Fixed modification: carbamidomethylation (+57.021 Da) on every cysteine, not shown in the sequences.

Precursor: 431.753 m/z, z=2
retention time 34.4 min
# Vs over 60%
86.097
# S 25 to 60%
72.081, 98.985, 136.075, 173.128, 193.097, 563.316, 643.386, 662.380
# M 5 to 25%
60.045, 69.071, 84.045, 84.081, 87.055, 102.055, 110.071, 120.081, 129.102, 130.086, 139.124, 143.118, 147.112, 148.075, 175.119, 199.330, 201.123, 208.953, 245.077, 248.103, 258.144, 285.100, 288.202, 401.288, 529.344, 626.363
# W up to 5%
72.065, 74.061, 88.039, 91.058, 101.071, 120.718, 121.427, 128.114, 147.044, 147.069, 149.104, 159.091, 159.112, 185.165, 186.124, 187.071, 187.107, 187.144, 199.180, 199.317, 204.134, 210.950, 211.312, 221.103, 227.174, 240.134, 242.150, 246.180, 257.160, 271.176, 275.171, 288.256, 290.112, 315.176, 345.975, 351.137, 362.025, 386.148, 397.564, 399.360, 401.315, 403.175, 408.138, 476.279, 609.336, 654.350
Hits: {"SIVSSTLR": "95%"}
Calculated mass: 861.4920 Da
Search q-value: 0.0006
Protein match: Ubiquitin carboxyl-terminal hydrolase 39 (G4VNY2)
Protein's organism: Schistosoma mansoni
Residues whose order the peaks leave open: S1-I2, S5-T6
Assignments: a1 = 60.045; imm. V = 72.081; imm. T = 74.061; imm. L/I = 86.097; a2 = 173.128; y1 = 175.119; b2 = 201.123; y2-NH3 = 271.176; y2 = 288.202; y4 = 476.279; y5 = 563.316; y6 = 662.380

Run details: Taxonomy: Schistosoma mansoni. Conditions of this sample: material: esophageal fragment of adult worm; time: adult, 45 days after mouse infection. The digestion used trypsin. The measurements were made on Q Exactive HF.